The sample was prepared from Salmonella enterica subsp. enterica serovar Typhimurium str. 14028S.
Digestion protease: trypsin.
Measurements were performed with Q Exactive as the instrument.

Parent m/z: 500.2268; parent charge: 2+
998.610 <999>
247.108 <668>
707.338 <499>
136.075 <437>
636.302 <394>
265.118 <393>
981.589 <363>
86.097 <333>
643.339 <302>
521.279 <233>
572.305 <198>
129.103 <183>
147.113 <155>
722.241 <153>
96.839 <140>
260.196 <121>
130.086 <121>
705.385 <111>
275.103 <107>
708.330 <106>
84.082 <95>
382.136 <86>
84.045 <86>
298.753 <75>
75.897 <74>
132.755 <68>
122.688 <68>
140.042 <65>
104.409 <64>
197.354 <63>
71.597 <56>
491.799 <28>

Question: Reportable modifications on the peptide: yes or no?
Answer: Yes, list oxidation on M6.

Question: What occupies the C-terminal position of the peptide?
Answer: K, lysine.

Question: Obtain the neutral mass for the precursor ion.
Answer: From (m/z − 1.00728) × 2 we get 998.439 Da.

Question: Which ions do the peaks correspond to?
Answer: 707.34 = y6; 136.08 = Imm-Y; 636.30 = y5; 265.12 = a2; 86.10 = Imm-L/I; 643.34 = y6-CH4SO; 521.28 = y4; 572.31 = y5-CH4SO; 129.10 = y1-H2O; 147.11 = y1; 722.24 = b6-H2O; 260.20 = y2; 130.09 = y1-NH3; 275.10 = b2-H2O; 84.08 = Imm-K-NH3; 84.05 = Imm-E-H2O

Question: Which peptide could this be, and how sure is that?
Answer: EYADNM(ox)LK (near certain, 99%)

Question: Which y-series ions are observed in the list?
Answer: y1, y2, y4, y5 and y6.

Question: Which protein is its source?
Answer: Dipeptide transport protein (dppA, A0A0F6B8B4, Salmonella typhimurium), residues 189 to 196; it is shared, with other genes numbering 17.